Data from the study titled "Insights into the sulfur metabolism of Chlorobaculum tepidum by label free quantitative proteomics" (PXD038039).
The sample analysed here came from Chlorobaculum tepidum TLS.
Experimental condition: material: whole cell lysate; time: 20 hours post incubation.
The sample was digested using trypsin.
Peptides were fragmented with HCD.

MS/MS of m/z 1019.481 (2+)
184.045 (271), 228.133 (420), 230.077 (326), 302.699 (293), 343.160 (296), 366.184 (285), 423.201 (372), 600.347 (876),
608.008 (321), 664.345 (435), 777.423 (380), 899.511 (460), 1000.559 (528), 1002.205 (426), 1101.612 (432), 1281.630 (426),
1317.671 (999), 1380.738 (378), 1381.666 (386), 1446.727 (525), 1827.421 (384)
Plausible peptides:
1. GGLNDAETDTTWLAGITM(+15.99)R: strong, 90%
PTMs: oxidation on M18; Molecular formula: C85H136N24O32S; Matched intensity: 45%; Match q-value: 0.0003; Species: Chlorobaculum tepidum; Observed mass: 2036.947 Da
Ion assignments: b(3) at 228.133 | internal LND at 343.160 | y(3) at 423.201 | y(6)-CH4SO at 600.347 | y(6) at 664.345 | y(7) at 777.423 | y(12)-CH4SO at 1317.671 | y(12) at 1381.666